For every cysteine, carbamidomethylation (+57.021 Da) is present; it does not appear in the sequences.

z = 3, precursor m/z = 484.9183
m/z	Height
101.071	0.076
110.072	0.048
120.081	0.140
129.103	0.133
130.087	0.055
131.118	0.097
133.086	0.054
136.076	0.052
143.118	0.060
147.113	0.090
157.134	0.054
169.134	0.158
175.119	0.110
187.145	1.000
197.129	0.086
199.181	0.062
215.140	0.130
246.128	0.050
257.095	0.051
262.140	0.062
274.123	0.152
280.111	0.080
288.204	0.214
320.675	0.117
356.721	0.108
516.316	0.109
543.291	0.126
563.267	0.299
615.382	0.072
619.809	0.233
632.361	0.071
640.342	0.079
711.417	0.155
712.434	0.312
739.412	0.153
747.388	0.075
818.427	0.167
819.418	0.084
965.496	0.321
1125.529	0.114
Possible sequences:
- TIICFADKELDK - 99%
Theoretical neutral mass: 1451.7330 Da | Mass error: +0.0 ppm | Share of listed intensity explained: 57% | Bonds covered: 8 of 11 | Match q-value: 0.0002 | Observed mass: 1451.733 Da
Annotated peaks: 147.113: y1, 262.140: y2, 632.361: y5, 747.388: y6, 818.427: y7, 965.496: y8, 1125.529: y9, 563.267: y9^2, 619.809: y10^2, 215.140: b2, 129.103: y1-18, 130.087: y1-17, 197.129: b2-18, 187.145: a2, 246.128: internal-IC-28, 274.123: internal-IC, 120.081: imm(F)

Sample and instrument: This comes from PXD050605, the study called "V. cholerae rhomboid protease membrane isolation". The origin of the sample is Vibrio cholerae O1 biovar El Tor str. N16961. Cells lysed by French Press, membranes pelleted by ultracentrifugation, SDS-PAGE gel cut into 10 bands, in-gel trypsin digestion, nanoLC-MS/MS on Orbitrap Fusion Lumos, data-dependent acquisition. Sample conditions: strain: N16961; material: membrane fraction; fraction: gel band 10. The enzyme used for digestion was trypsin. These spectra were measured on Orbitrap Fusion Lumos.